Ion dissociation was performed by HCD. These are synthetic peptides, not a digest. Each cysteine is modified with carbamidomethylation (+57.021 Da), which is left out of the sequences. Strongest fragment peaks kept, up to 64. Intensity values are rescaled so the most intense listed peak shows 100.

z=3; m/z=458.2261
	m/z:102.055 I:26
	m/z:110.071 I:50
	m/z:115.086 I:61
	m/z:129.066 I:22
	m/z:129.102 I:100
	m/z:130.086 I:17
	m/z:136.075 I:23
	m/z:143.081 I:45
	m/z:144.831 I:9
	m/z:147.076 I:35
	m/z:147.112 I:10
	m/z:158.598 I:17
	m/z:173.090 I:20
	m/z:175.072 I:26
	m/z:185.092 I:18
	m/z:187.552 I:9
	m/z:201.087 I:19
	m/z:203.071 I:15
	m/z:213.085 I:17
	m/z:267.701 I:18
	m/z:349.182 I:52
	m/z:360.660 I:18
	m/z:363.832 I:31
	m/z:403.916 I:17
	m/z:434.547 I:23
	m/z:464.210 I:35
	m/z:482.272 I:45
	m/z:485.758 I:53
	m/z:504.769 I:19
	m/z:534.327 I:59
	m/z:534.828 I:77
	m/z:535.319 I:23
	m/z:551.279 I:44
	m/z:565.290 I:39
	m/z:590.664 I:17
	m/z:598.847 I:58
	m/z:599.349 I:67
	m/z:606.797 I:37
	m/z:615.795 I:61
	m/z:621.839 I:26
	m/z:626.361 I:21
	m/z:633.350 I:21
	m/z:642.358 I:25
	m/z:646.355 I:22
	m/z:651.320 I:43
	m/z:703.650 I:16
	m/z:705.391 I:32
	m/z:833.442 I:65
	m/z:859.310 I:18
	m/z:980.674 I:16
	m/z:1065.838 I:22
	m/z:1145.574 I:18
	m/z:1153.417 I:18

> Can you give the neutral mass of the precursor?
1371.656 Da, found by subtracting 1.00728 from the m/z and multiplying the difference by 3.

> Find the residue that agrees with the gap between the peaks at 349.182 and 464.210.
The match is aspartate (D): gap 115.028, residue mass 115.027.

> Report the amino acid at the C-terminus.
It is arginine (R).

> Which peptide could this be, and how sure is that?
AAEMHQLKDSSR (near certain, 99%)

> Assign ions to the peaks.
y3 +SSR = 349.182, y4 +D = 464.210, y6 +LK = 705.391, y7 +Q = 833.442, y8++ +H = 485.758, y9++ +M = 551.279, y10++ +E = 615.795, y11++ +A = 651.320, y11+++ = 434.547, b2 +AA = 143.081, y10-H2O++ = 606.797, a2 = 115.086, immonium E = 102.055, immonium H = 110.071